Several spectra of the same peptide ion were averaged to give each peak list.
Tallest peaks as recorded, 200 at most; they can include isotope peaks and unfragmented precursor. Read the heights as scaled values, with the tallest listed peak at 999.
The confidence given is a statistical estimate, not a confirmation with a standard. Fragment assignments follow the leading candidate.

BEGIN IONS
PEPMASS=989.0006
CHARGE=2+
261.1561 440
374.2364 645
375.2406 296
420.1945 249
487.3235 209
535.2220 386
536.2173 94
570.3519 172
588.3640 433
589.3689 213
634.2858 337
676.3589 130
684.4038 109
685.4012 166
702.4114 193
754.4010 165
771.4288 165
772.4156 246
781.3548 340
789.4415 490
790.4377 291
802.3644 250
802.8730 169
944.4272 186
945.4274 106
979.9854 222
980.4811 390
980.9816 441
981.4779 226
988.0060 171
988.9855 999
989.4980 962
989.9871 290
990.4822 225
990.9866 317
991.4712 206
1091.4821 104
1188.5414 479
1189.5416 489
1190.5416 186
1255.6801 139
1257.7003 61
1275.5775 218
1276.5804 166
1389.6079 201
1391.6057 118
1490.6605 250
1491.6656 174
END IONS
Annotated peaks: 420.19: y4 | 535.22: y5 | 634.29: y6 | 781.35: y7 | 944.43: y8 | 1091.48: y9 | 1188.54: y10 | 1275.58: y11 | 1389.61: y12 | 1490.66: y13 | 802.36: y14++ | 261.16: b2 | 374.24: b3 | 487.32: b4 | 588.36: b5 | 702.41: b6 | 789.44: b7 | 570.35: b5-H2O | 684.40: b6-H2O | 685.40: b6-NH3 | 771.43: b7-H2O | 772.42: b7-NH3 | 979.99: prec-H2O++ | 980.48: prec-NH3++ | 988.99: prec++ | 375.24: b3 isotope | 536.22: y5 isotope | 589.37: b5 isotope | 790.44: b7 isotope | 802.87: y14++ isotope | 945.43: y8 isotope | 980.98: prec-NH3++ isotope | 981.48: prec-NH3++ 2nd isotope | 989.50: prec++ isotope | 989.99: prec++ 2nd isotope | 990.48: prec++ 3rd isotope | 1189.54: y10 isotope | 1190.54: y10 2nd isotope | 1276.58: y11 isotope | 1491.67: y13 isotope
What it could be:
1) LFLLTNSPFYFVDGGMR: 99%
Mods: none
Calculated mass: 1975.9866 Da
Intensity explained: 90%
Backbone bonds with an ion: 12 of 16
Order not fixed by the main ion series: L1-F2, G14-R17

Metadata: The sample was sourced from Zea mays. Ions fragmented via CID.